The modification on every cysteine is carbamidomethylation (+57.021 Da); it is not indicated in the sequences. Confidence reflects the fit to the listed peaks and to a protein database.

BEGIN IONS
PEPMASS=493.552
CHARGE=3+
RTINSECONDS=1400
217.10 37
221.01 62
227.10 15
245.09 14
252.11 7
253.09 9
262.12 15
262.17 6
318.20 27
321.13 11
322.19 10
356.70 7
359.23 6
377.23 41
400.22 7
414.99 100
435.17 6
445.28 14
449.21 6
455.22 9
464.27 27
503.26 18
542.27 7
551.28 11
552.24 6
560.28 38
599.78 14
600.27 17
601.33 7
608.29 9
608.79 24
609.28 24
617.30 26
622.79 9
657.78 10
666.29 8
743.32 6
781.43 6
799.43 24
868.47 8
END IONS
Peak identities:
377.23	y3
464.27	y4
799.43	y7
400.22	y7++
552.24	y9++
666.29	y12++
262.12	b2
262.17	y2-H2O
359.23	y3-H2O
503.26	y9-H3PO4++
560.28	y11-H3PO4++
617.30	y12-H3PO4++
657.78	y12-NH3++
245.09	b2-NH3
252.11	int. GGH
Assignment: FNGGHS[Phospho]PTHSPEK[Label:2H(4)]
Confidence: very strong, 99%
Monoisotopic mass: 1477.6289 Da
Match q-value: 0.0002
From protein: CD2-associated protein (CD2AP, Q9Y5K6)
Residues: 505-517
Organism: Homo sapiens
Precursor neutral mass: 1477.634 Da
Residues the ladder does not order: H5-S6, P7-H9, P11-K13

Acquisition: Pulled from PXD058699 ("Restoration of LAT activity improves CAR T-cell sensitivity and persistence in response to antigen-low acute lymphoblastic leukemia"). Sample source (organism): Homo sapiens. The sample: strain: Jurkat (CD22BBz CAR clone) co-incubated with NALM6; material: cells; time: 15 min co-incubation; extract: phosphopeptides (TiO2 and Fe-NTA enrichment); fraction: high pH fraction 11. Enzyme: trypsin. Acquisition details: instrument Q Exactive HF-X, fragmentation HCD.